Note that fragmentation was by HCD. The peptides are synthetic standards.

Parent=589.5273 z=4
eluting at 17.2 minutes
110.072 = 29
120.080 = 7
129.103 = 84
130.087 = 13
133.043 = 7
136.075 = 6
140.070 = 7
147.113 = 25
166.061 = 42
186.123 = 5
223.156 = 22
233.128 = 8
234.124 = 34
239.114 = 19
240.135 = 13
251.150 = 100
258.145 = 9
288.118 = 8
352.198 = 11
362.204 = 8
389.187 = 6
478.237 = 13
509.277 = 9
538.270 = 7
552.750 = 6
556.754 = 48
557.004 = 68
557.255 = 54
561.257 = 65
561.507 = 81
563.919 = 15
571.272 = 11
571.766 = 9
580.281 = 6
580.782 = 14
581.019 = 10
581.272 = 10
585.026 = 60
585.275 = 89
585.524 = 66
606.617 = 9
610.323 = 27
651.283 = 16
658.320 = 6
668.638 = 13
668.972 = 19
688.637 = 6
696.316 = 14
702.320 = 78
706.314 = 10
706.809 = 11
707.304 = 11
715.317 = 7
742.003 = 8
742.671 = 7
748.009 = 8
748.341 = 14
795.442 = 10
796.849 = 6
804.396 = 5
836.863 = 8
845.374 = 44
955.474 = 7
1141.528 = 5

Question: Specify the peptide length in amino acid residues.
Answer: 20 amino acid residues.

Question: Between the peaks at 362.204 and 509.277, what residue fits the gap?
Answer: For a gap of 147.073, the match is phenylalanine (F), with residue mass 147.068.

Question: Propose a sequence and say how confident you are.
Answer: IHTGEKPYQC(+57.02)GEC(+57.02)GKTFSQK [near certain]

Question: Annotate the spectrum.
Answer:
147.11  y1
362.20  y3
509.28  y4
610.32  y5
795.44  y7
955.47  y8
478.24  y8(2+)
1141.53  y10
571.27  y10(2+)
651.28  y11(2+)
715.32  y12(2+)
796.85  y13(2+)
845.37  y14(2+)
563.92  y14(3+)
606.62  y15(3+)
668.64  y17(3+)
702.32  y18(3+)
748.01  y19(3+)
561.26  y19(4+)
251.15  b2
352.20  b3
538.27  b5
129.10  y1-18
130.09  y1-17
258.15  y2-17
706.31  y12-18(2+)
706.81  y12-17(2+)
836.86  y14-17(2+)
223.16  a2
585.03  precursor-18(4+)
585.28  precursor-17(4+)
186.12  int(GK)
239.11  int(HT)
288.12  int(TGE)
110.07  H immonium
120.08  F immonium
133.04  C(cam) immonium
136.08  Y immonium
561.51  y19(4+) isotope
585.52  precursor-17(4+) isotope
668.97  y17(3+) isotope
748.34  y19(3+) isotope